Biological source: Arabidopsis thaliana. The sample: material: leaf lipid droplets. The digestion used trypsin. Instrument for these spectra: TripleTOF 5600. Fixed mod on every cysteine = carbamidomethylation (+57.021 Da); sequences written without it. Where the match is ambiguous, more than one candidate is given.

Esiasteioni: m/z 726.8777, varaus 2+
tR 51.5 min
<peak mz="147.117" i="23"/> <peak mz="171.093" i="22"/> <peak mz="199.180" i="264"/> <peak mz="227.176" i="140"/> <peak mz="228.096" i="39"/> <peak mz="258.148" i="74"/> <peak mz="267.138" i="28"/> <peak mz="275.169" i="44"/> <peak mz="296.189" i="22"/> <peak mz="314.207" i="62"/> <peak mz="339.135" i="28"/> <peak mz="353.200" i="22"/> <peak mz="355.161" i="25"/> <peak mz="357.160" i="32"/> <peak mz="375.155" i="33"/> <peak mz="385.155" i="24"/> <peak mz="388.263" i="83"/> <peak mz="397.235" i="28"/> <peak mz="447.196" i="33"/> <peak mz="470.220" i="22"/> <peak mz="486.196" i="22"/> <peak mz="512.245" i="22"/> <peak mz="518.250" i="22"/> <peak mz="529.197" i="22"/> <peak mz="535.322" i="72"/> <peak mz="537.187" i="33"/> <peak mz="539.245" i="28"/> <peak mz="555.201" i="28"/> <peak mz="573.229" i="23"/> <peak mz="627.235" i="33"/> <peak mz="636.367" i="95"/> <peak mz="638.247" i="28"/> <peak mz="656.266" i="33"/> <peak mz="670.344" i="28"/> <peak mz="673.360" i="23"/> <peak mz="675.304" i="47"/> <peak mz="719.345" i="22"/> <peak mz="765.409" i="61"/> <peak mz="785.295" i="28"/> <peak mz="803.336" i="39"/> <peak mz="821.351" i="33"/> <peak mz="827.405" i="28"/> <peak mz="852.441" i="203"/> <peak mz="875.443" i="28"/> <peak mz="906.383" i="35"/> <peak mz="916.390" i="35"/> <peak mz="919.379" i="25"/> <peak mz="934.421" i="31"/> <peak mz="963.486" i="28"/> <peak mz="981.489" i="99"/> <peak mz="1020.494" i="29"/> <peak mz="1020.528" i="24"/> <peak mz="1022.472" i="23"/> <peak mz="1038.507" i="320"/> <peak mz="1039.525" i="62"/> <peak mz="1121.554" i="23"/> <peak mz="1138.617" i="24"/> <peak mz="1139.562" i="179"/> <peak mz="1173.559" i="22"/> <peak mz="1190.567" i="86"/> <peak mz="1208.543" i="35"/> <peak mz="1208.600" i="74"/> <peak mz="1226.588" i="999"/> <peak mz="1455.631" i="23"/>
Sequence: LISTGESETFLQK (confidence 0.99)
Modifications: none; Chemical formula: C64H105N15O23; Precursor error: -6.8 ppm; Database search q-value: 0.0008; Precursor neutral mass: 1451.741 Da; Residues whose order the peaks leave open: Q12-K13
Labelled peaks: y11 at 1226.588 | y9 at 1038.507 | a2 at 199.180 | y7 at 852.441 | y10 at 1139.562 | b2 at 227.176 | y8 at 981.489 | y5 at 636.367 | y3 at 388.263 | y11-18 at 1208.600 | y2-17 at 258.148 | y4 at 535.322 | b3 at 314.207 | y6 at 765.409 | y2 at 275.169 | y9-18 at 1020.494 | y12(2+) at 670.344 | y8-18 at 963.486 | y10-18 at 1121.554